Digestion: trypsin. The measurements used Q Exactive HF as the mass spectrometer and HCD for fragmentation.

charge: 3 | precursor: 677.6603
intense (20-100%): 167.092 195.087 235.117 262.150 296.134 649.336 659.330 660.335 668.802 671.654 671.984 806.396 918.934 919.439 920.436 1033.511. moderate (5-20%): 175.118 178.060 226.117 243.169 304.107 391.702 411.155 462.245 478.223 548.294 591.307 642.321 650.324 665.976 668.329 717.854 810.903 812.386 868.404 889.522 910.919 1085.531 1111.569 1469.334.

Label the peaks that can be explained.
| m/z | ion |
|---|---|
| 175.12 | y1 |
| 262.15 | y2 |
| 478.22 | y4 |
| 591.31 | y5 |
| 806.40 | y7 |
| 920.44 | y8 |
| 1033.51 | y9 |
| 717.85 | y13^2 |
| 810.90 | y15^2 |
| 918.93 | y17^2 |
| 195.09 | b2 |
| 296.13 | b3 |
| 411.16 | b4 |
| 660.34 | y6-18 |
| 668.80 | b13-17^2 |
| 812.39 | b16-17^2 |
| 167.09 | a2 |
| 671.65 | parent-18^3 |
| 671.98 | parent-17^3 |
| 919.44 | y17^2 13C |

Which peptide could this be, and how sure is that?
GHTDSVGSEKLNQSLSESR
Match confidence: 99%